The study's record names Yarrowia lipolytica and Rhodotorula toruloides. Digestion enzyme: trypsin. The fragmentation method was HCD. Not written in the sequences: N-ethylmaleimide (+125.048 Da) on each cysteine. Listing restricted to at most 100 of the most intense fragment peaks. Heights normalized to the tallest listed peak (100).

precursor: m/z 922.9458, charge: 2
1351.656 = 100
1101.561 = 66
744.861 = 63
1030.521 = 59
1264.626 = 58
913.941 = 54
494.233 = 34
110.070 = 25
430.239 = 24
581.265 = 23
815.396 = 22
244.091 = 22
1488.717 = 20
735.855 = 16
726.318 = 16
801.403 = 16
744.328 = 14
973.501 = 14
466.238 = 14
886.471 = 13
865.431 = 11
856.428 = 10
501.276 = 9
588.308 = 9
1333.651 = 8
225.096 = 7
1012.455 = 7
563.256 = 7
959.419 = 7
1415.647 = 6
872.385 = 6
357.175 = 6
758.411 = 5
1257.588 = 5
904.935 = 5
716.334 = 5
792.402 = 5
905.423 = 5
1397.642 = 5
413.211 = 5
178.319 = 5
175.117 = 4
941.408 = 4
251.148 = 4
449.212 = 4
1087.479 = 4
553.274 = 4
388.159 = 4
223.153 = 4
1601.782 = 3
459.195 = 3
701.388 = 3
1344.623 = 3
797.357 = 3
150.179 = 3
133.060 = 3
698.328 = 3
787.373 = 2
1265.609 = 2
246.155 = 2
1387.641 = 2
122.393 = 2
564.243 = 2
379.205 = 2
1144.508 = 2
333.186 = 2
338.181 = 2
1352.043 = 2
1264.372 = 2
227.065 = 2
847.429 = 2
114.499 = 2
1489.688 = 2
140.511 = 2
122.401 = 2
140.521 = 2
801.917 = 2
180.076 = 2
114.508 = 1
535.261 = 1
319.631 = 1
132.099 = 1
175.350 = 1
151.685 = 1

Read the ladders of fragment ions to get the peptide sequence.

Since the precursor at m/z 922.9458 has charge 2+, its neutral mass is 1843.877 Da.

y ions in order from the C-terminus, measured from water plus a proton (19.018):
y1 175.117: +156.099 = R
y2 246.155: +71.038 = A
y3 333.186: +87.031 = S
y4 430.239: +97.053 = P
y5 501.276: +71.037 = A
y6 588.308: +87.032 = S
y7 701.388: +113.080 = L/I
y8 758.411: +57.023 = G
y? 886.471: +128.060 = a gap consistent with Q, or A + G
y? 973.501: +87.030 = S
y? 1030.521: +57.020 = G
y? 1101.561: +71.040 = A
y? 1264.626: +163.065 = Y
y? 1351.656: +87.030 = S
y? 1488.717: +137.061 = H
y? 1601.782: +113.065 = L/I
From the final y ion to the whole peptide (MH+): 243.10 = a gap consistent with D + K, or D + Q, or E + N, or G + W

b-ion series, N-terminus onward, starting at 1.007 (a proton):
b2 244.091: +243.084 = a gap consistent with D + Q, or E + N, or G + W
b3 357.175: +113.084 = L/I
b4 494.233: +137.058 = H
b5 581.265: +87.032 = S
b6 744.328: +163.063 = Y
b? 872.385: +128.057 = a gap consistent with Q, or A + G
b? 959.419: +87.034 = S
b? 1087.479: +128.060 = a gap consistent with Q, or A + G
b? 1257.588: +170.109 = a gap consistent with A + V, or G + L/I
b? 1344.623: +87.035 = S
b? 1415.647: +71.024 = A

Partial sequence: <gap 243.084>LHSYAGS<gap 128.060>GLSAPSAR. Mass does not tell L from I, so L stands for either.

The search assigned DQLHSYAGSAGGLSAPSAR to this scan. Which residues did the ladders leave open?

243.084 Da is DQ, whose residues add up to 243.086.
128.060 Da is AG, whose residues add up to 128.059.
Whole peptide: calculated 1843.881 Da, measured 1843.877.

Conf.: near certain
Matched peaks: 175.117 (y(1)); 246.155 (y(2)); 333.186 (y(3)); 430.239 (y(4)); 501.276 (y(5)); 588.308 (y(6)); 701.388 (y(7)); 758.411 (y(8)); 886.471 (y(10)); 973.501 (y(11)); 1030.521 (y(12)); 1101.561 (y(13)); 1264.626 (y(14)); 1351.656 (y(15)); 1488.717 (y(16)); 744.861 (y(16)^2); 1601.782 (y(17)); 801.403 (y(17)^2); 865.431 (y(18)^2); 244.091 (b(2)); 357.175 (b(3)); 494.233 (b(4)); 581.265 (b(5)); 744.328 (b(6)); 872.385 (b(8)); 959.419 (b(9)); 1087.479 (b(11)); 1257.588 (b(13)); 1344.623 (b(14)); 1415.647 (b(15)); 413.211 (y(4)-17); 1333.651 (y(15)-18); 735.855 (y(16)-18^2); 792.402 (y(17)-18^2); 856.428 (y(18)-18^2); 227.065 (b(2)-17); 563.256 (b(5)-18); 564.243 (b(5)-17); 726.318 (b(6)-18); 797.357 (b(7)-18); 941.408 (b(9)-18); 1397.642 (b(15)-18); 466.238 (a(4)); 553.274 (a(5)); 716.334 (a(6)); 913.941 (precursor-18^2); 223.153 (internal LH-28); 225.096 (internal HS); 251.148 (internal LH); 338.181 (internal LHS); 379.205 (internal QLH); 388.159 (internal HSY); 459.195 (internal HSYA); 110.070 (H immonium)